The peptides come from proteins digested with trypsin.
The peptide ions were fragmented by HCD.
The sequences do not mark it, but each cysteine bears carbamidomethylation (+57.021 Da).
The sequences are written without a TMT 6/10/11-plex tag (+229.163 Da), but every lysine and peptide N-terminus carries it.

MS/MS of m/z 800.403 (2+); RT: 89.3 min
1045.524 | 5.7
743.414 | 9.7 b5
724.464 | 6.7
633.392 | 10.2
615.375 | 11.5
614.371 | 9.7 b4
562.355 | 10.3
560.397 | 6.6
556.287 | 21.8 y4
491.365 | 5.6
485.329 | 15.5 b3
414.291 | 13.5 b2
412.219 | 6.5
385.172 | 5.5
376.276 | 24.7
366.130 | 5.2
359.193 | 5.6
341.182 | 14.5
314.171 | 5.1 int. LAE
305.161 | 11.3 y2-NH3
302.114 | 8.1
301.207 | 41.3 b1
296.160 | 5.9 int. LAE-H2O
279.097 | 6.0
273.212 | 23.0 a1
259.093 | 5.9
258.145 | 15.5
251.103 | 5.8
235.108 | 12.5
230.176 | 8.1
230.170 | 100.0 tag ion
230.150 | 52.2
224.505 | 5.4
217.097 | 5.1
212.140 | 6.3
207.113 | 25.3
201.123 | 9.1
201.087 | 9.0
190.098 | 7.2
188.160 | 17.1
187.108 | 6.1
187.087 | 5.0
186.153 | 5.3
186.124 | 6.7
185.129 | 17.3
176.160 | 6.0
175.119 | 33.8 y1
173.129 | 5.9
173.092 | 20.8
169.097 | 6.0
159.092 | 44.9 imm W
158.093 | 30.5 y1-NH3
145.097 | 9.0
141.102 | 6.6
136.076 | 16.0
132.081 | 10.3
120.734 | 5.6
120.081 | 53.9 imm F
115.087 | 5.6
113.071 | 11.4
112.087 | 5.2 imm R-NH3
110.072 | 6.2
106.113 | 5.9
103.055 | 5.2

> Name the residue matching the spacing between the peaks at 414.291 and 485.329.
The peaks are 71.038 apart, matching alanine (A) with residue mass 71.037.

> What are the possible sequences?
ALAEEWDFSFR (confidence 99%)

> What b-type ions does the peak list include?
b1, b2, b3, b4 and b5.